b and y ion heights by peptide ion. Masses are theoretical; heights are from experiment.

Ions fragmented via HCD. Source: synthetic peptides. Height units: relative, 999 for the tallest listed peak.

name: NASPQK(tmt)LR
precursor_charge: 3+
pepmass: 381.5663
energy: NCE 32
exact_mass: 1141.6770
mz: [514.8243,484.7899,479.3058,435.7898,387.2634,323.2341,288.2030,186.0873,175.1190]
rel_int: [230,30,500,999,210,140,80,100,320]
assignment: ["y7++","b7++","y6++","y5++","y4++","y3++","y2","b2","y1"]

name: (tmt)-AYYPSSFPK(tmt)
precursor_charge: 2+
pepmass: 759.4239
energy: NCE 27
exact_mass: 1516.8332
mz: [1217.6404,1054.5770,1045.5192,898.4508,891.5137,811.4188,794.4610,724.3867,707.4290,627.3340,620.3969,527.7922,473.3285,464.2707,446.2605,376.2757,301.2073]
rel_int: [170,180,190,80,939,80,70,30,80,999,110,30,669,490,30,90,330]
assignment: ["y8","y7","b7","b6","y6","b5","y5","b4","y4","b3","y3","y7++","y2","b2","y6++","y1","b1"]

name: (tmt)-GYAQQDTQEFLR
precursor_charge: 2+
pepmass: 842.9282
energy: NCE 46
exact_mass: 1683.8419
mz: [1164.5643,1121.5425,993.4839,908.4472,892.4362,793.4203,777.4092,692.3726,649.3507,564.3140,521.2921,450.2550,435.2714,288.2030,287.1917,175.1190]
rel_int: [20,30,80,40,350,330,120,50,559,70,769,819,250,150,679,999]
assignment: ["y9","b8","b7","y7","b6","y6","b5","y5","b4","y4","b3","b2","y3","y2","b1","y1"]

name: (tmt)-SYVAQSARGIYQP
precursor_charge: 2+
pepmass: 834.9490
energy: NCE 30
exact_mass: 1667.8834
mz: [1553.8274,1425.7688,1352.6957,1262.7054,1189.6324,1092.6000,1090.5640,1019.5269,936.4988,891.4683,865.4617,804.4363,778.4297,777.4173,733.3992,713.3880,650.3711,631.8564,579.3340,575.3143,546.8036,480.2656,407.1925,317.2022,244.1292,116.0706]
rel_int: [20,30,50,20,60,10,110,40,20,50,30,30,80,999,20,160,60,70,140,10,70,120,20,120,20,40]
assignment: ["b12","b11","y12","b10","y11","b8","y10","y9","b7","y8","b6","y7","b5","b12++","y6","b11++","b4","b10++","b3","b9++","b8++","b2","y3","b1","y2","y1"]

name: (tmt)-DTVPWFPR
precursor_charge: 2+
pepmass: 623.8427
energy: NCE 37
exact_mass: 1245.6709
mz: [975.5137,902.4883,828.4453,801.4406,702.3722,642.3660,605.3195,545.3132,446.2448,419.2401,345.1971,272.1717,175.1190]
rel_int: [160,470,440,150,430,120,30,999,380,70,290,270,180]
assignment: ["b6","y7","b5","y6","y5","b4","y4","b3","b2","y3","b1","y2","y1"]

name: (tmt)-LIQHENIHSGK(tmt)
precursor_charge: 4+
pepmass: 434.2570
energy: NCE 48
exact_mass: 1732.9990
mz: [721.4558,657.3881,584.3969,520.3292,482.7743,456.3383,433.2972,425.7528,376.2757,361.2315,343.2543,329.1977]
rel_int: [40,70,619,430,70,529,380,140,170,150,999,20]
assignment: ["b4","y4","b3","y3","b6++","b2","y2","b5++","y1","b4++","b1","y4++"]

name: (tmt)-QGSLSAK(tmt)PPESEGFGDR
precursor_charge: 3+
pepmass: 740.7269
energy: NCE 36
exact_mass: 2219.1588
mz: [1447.7379,1130.6934,1090.4800,1023.5308,993.4272,966.0174,937.5067,931.9760,903.4652,863.9724,859.9492,835.4617,803.4072,773.4355,770.9404,767.3318,759.8911,727.4244,724.3726,702.3984,615.3663,614.3767,565.8503,551.2573,545.7437,502.2823,497.2173,415.2502,358.2288,175.1190,120.0811]
rel_int: [30,100,739,340,140,30,80,220,30,120,30,140,100,140,60,130,40,140,110,140,90,60,999,210,200,70,20,30,170,380,10]
assignment: ["y11","b7","y10","b16++","y9","b15++","b14++","y16++","y15++","b13++","y14++","b12++","y13++","b6","b11++","y7","y12++","b10++","y11++","b5","b4","b8++","b7++","y5","y10++","b3","y9++","b2","b1","y1","Imm-F"]

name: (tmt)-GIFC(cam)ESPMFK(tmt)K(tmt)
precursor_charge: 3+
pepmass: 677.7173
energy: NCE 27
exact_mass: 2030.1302
mz: [923.4494,880.6021,872.9802,836.4174,828.4381,816.4381,742.9039,733.5336,707.3748,662.8886,598.3673,554.8513,547.3442,440.8047,400.2757,376.2757,367.2704,287.1917]
rel_int: [230,100,60,340,230,390,150,110,130,130,999,779,130,220,320,529,100,160]
assignment: ["b6","y3","y10++","b5","b10++","y9++","y8++","y2","b4","y7++","y6++","y5++","b3","y3++","b2","y1","y2++","b1"]